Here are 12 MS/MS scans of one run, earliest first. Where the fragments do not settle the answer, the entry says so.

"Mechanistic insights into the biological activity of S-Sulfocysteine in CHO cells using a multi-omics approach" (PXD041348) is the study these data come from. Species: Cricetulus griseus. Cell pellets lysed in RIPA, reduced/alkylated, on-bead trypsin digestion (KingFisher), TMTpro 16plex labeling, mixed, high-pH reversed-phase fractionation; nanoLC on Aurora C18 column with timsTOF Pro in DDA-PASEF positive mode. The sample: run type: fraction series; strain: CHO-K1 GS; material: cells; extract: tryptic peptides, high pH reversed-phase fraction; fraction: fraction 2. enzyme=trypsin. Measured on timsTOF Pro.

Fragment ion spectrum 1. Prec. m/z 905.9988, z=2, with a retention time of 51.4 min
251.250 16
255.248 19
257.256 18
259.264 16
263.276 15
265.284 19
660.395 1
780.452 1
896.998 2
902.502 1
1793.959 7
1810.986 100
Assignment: [TMTpro]-NQLNQEQNSK[TMTpro]
Assignment confidence: 0.90
Mods: a TMTpro tag on the N-terminus and a TMTpro tag on K10; Mass error: +0.0 ppm; Explained intensity: 49%; Precursor neutral mass: 1809.983 Da
Fragment assignments:
* 660.395 = b3
* 780.452 = y4
* 896.998 = p-H2O²⁺
* 902.502 = b5
* 1810.986 = p

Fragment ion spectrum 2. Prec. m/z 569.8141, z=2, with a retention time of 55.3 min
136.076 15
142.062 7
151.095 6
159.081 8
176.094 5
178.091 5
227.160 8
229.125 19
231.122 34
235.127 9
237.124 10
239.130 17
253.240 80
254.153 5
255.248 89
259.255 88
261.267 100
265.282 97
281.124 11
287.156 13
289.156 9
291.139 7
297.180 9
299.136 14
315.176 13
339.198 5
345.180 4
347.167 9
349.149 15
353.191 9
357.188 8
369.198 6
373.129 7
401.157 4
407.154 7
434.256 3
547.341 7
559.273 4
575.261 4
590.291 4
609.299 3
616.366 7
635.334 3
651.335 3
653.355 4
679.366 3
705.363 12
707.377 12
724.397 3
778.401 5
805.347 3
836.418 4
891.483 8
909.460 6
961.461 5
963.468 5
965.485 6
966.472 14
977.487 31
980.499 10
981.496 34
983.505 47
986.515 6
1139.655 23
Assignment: [TMTpro]-EIC[Carbamidomethyl]AVSR
Assignment confidence: 0.85
Lower-ranked matches: something unlisted 0.15
Mods: a TMTpro tag on the N-terminus and carbamidomethylation on C3; Mass error: -0.0 ppm; Explained intensity: 5%; Precursor neutral mass: 1137.614 Da
Fragment assignments:
* 353.191 = y6²⁺
* 434.256 = b1
* 547.341 = b2
* 575.261 = y5-NH3
* 679.366 = a3
* 705.363 = y6
* 707.377 = b3
* 778.401 = b4

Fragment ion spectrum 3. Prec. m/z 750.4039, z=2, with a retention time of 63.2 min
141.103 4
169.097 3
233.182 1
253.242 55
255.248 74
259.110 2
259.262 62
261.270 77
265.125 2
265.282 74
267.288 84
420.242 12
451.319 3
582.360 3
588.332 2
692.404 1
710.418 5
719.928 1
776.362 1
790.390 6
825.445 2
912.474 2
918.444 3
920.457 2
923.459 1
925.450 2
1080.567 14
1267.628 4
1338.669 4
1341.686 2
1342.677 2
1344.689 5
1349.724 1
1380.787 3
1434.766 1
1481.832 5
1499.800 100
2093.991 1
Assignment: [TMTpro]-DPASDQMK[TMTpro]
Assignment confidence: 0.90
Mods: a TMTpro tag on the N-terminus and a TMTpro tag on K8; Mass error: -1.0 ppm; Explained intensity: 24%; Precursor neutral mass: 1498.793 Da
Fragment assignments:
* 420.242 = b1
* 451.319 = y1
* 582.360 = y2
* 588.332 = b3
* 692.404 = y3-H2O
* 710.418 = y3
* 790.390 = b5
* 825.445 = y4
* 912.474 = y5
* 918.444 = b6
* 1080.567 = y7
* 1499.800 = p

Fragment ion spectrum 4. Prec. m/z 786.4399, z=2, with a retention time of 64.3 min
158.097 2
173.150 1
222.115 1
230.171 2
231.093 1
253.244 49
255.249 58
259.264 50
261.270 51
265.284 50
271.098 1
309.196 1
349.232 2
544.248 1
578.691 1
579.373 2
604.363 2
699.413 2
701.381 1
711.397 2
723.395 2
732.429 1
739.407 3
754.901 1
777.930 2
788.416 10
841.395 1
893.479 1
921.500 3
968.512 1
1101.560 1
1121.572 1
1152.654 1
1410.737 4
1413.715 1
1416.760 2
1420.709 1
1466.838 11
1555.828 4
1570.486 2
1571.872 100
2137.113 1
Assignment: [TMTpro]-DALQTC[Carbamidomethyl]QK[TMTpro]
Assignment confidence: 0.90
Mods: a TMTpro tag on the N-terminus, carbamidomethylation on C6 and a TMTpro tag on K8; Mass error: +1.2 ppm; Explained intensity: 26%; Precursor neutral mass: 1570.865 Da
Fragment assignments:
* 579.373 = y2
* 604.363 = b3
* 732.429 = b4
* 739.407 = y3
* 777.930 = p-NH3²⁺
* 968.512 = y5
* 1121.572 = b7
* 1152.654 = y7
* 1571.872 = p

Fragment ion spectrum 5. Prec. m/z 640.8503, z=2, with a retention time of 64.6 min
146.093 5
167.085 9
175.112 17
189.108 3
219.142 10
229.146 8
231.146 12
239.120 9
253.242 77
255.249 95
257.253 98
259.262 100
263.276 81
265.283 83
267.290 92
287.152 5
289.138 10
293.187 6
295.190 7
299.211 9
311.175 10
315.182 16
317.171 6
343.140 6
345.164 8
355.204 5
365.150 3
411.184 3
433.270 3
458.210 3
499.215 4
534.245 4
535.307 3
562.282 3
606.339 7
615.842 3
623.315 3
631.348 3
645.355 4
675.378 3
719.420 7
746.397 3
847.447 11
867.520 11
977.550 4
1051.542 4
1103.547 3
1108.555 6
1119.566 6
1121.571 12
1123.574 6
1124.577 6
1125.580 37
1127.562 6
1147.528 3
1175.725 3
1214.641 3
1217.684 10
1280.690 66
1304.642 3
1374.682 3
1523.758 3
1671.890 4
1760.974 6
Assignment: [TMTpro]-ETALQQMR
Assignment confidence: 0.90
Mods: a TMTpro tag on the N-terminus; Mass error: -1.5 ppm; Explained intensity: 10%; Precursor neutral mass: 1279.686 Da
Fragment assignments:
* 289.138 = y2-NH3
* 535.307 = b2
* 562.282 = y4
* 606.339 = b3
* 719.420 = b4
* 746.397 = y6
* 847.447 = y7
* 1280.690 = p

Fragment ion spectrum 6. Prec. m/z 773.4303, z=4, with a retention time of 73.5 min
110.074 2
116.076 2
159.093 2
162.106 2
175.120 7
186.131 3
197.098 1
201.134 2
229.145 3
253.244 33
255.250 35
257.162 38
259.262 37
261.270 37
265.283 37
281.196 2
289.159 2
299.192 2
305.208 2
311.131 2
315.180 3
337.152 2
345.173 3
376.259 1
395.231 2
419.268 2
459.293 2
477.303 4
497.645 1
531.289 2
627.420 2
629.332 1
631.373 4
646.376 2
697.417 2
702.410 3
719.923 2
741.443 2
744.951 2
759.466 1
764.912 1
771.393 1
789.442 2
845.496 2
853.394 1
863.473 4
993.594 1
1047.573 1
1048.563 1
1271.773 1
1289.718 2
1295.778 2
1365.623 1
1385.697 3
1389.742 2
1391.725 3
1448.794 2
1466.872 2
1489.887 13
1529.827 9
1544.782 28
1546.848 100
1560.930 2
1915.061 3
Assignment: [TMTpro]-ATPGASTASQPQEAPPK[TMTpro]PAEDK[TMTpro]
Assignment confidence: 0.90
Mods: a TMTpro tag on the N-terminus, a TMTpro tag on K17 and a TMTpro tag on K22; Mass error: +3.4 ppm; Explained intensity: 9%; Precursor neutral mass: 3089.692 Da
Fragment assignments:
* 376.259 = b1
* 459.293 = b2-H2O
* 477.303 = b2
* 631.373 = b4
* 702.410 = b5
* 789.442 = b6
* 845.496 = y10²⁺
* 863.473 = y5
* 1048.563 = b9
* 1295.778 = y6
* 1489.887 = y8
* 1560.930 = y9
* 1915.061 = y12

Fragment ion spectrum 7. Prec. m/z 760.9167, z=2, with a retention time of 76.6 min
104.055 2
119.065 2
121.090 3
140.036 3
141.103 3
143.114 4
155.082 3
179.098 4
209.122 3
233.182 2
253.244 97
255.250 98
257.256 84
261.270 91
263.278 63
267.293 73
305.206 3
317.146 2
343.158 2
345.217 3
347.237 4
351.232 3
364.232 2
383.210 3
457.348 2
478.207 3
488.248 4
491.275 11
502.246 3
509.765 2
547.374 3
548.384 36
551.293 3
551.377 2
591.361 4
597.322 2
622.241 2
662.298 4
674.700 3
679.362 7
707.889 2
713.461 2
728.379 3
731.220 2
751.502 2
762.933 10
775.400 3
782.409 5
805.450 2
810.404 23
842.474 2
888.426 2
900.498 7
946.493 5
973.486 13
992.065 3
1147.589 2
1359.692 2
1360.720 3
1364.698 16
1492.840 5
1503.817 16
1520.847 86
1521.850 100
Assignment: [TMTpro]-ADTSMYPK[TMTpro]
Assignment confidence: 0.90
Mods: a TMTpro tag on the N-terminus and a TMTpro tag on K8; Mass error: -0.9 ppm; Explained intensity: 5%; Precursor neutral mass: 1519.819 Da
Fragment assignments:
* 104.055 = imm. M
* 491.275 = b2
* 679.362 = b4
* 782.409 = a5
* 810.404 = b5
* 842.474 = y4

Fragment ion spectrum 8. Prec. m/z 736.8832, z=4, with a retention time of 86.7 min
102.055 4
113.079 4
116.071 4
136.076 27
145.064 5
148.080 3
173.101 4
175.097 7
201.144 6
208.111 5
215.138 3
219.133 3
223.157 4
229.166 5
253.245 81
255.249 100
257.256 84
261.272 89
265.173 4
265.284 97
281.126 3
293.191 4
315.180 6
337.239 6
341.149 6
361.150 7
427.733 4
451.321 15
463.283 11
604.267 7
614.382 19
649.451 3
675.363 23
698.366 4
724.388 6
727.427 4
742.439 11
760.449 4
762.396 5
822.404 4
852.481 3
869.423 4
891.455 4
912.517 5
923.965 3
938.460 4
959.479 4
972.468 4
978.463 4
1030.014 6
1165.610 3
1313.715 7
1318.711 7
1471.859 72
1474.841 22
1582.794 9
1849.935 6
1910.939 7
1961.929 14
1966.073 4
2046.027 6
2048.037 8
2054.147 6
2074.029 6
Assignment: [TMTpro]-SAPDSESGSSSERPPVSLQQYK[TMTpro]
Assignment confidence: 0.90
Mods: a TMTpro tag on the N-terminus and a TMTpro tag on K22; Mass error: -1.2 ppm; Explained intensity: 16%; Source protein: tRNA (32-2'-O)-methyltransferase regulator THADA (Thada, A0A9J7G4P3); Precursor neutral mass: 2943.504 Da
Fragment assignments:
* 102.055 = imm. E
* 136.076 = imm. Y
* 451.321 = y1
* 463.283 = b2
* 614.382 = y2
* 675.363 = b4
* 742.439 = y3
* 760.449 = y10²⁺
* 762.396 = b5
* 972.468 = b17-H2O²⁺
* 978.463 = b7
* 1961.929 = b17

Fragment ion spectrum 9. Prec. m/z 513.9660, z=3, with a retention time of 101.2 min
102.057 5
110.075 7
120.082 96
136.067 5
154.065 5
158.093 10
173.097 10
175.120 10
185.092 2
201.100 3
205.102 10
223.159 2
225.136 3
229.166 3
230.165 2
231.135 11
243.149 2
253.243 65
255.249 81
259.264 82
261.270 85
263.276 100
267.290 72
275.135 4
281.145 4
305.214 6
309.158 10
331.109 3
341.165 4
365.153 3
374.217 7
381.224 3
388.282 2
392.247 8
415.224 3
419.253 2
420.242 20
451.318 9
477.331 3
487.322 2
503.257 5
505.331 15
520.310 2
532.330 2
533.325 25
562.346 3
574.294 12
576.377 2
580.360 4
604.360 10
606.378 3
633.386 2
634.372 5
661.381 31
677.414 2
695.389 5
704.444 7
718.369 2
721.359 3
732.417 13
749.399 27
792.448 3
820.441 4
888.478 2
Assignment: [TMTpro]-DLAGALDEK[TMTpro]
Assignment confidence: 0.99
Mods: a TMTpro tag on the N-terminus and a TMTpro tag on K9; Mass error: -2.6 ppm; Explained intensity: 16%; Precursor neutral mass: 1538.876 Da
Fragment assignments:
* 305.214 = cleaved tag
* 392.247 = a1
* 420.242 = b1
* 451.318 = y1
* 505.331 = a2
* 533.325 = b2
* 562.346 = y2-H2O
* 580.360 = y2
* 604.360 = b3
* 633.386 = a4
* 661.381 = b4
* 695.389 = y3
* 732.417 = b5
Further peaks fit a co-eluting peptide: [TMTpro]-SLEDAFAEAQR, charge 3, m/z 514.27; its peaks: y1 175.120, y4 503.257, y5 574.294, b3 634.372, y6 721.359, b4 749.399

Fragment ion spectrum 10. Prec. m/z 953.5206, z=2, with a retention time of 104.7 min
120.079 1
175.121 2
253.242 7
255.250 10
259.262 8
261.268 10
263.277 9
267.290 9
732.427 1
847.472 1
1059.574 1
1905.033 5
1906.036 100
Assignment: [TMTpro]-VQAEAQQPVFDTLR
Assignment confidence: 0.60
Lower-ranked matches: something unlisted 0.40
Precursor neutral mass: 1905.027 Da
Fragment assignments:
* 120.079 = imm. F
* 175.121 = y1
* 732.427 = b4
* 847.472 = y7
* 1059.574 = b7
* 1906.036 = p

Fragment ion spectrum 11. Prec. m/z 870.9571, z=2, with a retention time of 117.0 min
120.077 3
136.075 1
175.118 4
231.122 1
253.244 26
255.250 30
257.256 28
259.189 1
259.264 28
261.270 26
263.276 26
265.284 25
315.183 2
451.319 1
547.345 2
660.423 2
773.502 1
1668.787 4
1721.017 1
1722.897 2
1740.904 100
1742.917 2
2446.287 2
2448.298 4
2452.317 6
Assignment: [TMTpro]-ELILFSNSDNER
Assignment confidence: 0.90
Mods: a TMTpro tag on the N-terminus; Mass error: -1.0 ppm; Explained intensity: 33%; Precursor neutral mass: 1739.900 Da
Fragment assignments:
* 175.118 = y1
* 547.345 = b2
* 660.423 = b3
* 773.502 = b4
* 1740.904 = p

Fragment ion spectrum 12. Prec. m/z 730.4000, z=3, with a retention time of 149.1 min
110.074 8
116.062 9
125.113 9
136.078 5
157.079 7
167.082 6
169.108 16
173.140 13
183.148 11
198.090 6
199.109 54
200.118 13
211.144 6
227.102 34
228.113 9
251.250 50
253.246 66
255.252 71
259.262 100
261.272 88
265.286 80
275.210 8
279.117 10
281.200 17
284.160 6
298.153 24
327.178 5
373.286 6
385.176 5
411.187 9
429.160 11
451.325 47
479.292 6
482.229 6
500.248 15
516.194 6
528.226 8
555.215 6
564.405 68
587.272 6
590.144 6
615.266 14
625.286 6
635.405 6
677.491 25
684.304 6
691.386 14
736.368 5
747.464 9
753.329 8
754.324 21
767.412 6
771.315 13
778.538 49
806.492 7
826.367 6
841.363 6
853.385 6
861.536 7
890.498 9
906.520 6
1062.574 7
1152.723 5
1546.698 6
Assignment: [Acetyl]-AAPEVPESDVSSSITLLK[TMTpro]
Assignment confidence: 0.90
Mods: acetylation on the N-terminus and a TMTpro tag on K18; Mass error: -0.8 ppm; Explained intensity: 18%; Source protein: Neuroguidin (Ngdn, G3HDG3); Precursor neutral mass: 2188.178 Da
Fragment assignments:
* 167.082 = b2-H2O
* 411.187 = b4
* 451.325 = y1
* 564.405 = y2
* 677.491 = y3
* 778.538 = y4
* 1152.723 = y8